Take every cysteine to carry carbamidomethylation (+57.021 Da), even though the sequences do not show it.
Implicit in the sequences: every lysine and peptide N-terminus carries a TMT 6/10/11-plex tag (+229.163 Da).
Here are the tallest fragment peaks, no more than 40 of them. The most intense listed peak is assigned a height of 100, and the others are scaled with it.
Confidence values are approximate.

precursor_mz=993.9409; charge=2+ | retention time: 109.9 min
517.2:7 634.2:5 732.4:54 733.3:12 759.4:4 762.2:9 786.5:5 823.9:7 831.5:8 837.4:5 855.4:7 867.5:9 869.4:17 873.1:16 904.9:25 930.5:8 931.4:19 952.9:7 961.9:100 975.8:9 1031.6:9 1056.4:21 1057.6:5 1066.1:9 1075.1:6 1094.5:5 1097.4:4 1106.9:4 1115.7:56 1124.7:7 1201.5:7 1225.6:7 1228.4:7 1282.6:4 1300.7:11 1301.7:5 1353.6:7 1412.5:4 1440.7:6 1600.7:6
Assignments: 634.2 y5, 762.2 y7, 1056.4 y9, 1228.4 y11, 1412.5 y13, 759.4 b5, 931.4 b7, 1094.5 b8, 1225.6 b9, 1282.6 b10, 1353.6 b11, 1440.7 b12, 1600.7 b13, 869.4 b14(2+), 904.9 b15(2+)
Ranked matches: {"VVM[Oxidation]ALGDYMGASCHAC": "99%"}
Molecular formula: C79[13C]4H132N21[15N]O26S4
Monoisotopic mass: 1985.8671 Da
Precursor error: +0.1 ppm
Share of listed intensity explained: 28%
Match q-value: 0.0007
Protein: Eukaryotic initiation factor 4A-I (EIF4A1, P60842)
Order not shown by the fragments: V1-M3, A4-L5, G6-D7

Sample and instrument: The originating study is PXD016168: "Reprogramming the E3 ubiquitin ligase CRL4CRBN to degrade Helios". Organism: Homo sapiens. The digestion used trypsin. Fragmentation by CID; spectra measured on Orbitrap Fusion Lumos. Low-resolution MS/MS; allow 0.5 m/z on fragment masses.